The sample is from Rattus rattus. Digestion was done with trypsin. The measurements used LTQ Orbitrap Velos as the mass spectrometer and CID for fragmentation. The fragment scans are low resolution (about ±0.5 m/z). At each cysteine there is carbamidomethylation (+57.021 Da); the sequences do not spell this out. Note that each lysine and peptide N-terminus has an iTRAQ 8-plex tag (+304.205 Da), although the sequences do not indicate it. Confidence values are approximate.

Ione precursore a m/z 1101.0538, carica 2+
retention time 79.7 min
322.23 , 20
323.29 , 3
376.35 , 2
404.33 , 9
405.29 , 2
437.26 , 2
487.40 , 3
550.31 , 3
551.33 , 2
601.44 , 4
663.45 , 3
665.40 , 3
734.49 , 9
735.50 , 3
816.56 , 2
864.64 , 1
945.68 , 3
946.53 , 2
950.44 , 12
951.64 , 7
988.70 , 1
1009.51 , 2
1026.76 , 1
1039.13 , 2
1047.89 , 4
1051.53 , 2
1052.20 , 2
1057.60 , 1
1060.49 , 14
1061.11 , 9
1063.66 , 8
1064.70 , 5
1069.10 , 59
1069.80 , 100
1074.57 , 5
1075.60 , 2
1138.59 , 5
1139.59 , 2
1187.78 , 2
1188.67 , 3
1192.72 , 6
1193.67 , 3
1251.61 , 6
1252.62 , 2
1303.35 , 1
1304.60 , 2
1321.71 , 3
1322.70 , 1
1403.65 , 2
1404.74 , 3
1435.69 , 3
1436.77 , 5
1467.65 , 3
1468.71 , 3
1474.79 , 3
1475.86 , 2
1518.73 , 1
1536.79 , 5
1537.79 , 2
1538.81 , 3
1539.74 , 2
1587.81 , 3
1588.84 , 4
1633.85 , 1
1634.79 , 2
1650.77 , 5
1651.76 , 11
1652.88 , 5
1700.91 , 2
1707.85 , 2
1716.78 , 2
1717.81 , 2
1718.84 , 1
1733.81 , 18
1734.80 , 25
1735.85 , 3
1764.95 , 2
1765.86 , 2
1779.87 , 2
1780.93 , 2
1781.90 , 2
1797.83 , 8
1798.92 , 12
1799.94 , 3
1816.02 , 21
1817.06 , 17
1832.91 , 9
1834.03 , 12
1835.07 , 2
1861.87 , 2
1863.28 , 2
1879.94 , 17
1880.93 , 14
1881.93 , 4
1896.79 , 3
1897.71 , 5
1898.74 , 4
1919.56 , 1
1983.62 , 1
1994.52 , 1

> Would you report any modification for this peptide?
Yes, modified as follows: oxidation on M2.

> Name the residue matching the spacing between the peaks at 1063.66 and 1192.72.
Spacing 129.06 -> glutamate (E), residue mass 129.04.

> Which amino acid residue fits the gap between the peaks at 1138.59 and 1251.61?
Gap of 113.02 observed, consistent with residue mass 113.08 for leucine or isoleucine (L/I).

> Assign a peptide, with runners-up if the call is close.
VM(+15.99)NTNEEISEAILDFR 0.99

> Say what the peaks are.
322.23 y2 | 376.35 a1 | 404.33 b1 | 405.29 b1 isotope | 437.26 y3 | 550.31 y4 | 551.33 b2 | 663.45 y5 | 665.40 b3 | 734.49 y6 | 735.50 y6 isotope | 950.44 y8 | 951.64 y8 isotope | 1009.51 b6 | 1063.66 y9 | 1064.70 y9 isotope | 1138.59 b7 | 1139.59 b7 isotope | 1192.72 y10 | 1193.67 y10 isotope | 1251.61 b8 | 1252.62 b8 isotope | 1435.69 y12 | 1467.65 b10 | 1468.71 b10 isotope | 1518.73 y13-H2O | 1536.79 y13 | 1537.79 y13 isotope | 1538.81 b11 | 1539.74 b11 isotope | 1634.79 b12-NH3 | 1650.77 y14 | 1651.76 b12 | 1652.88 b12 isotope | 1764.95 b13 | 1765.86 b13 isotope | 1779.87 y15-H2O | 1797.83 y15 | 1879.94 b14 | 1880.93 b14 isotope

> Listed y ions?
y2, y3, y4, y5, y6, y8, y9, y10, y12, y13, y14 and y15.

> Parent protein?
Pirin (Pir, Q5M827, Rattus norvegicus), residues 257 to 272.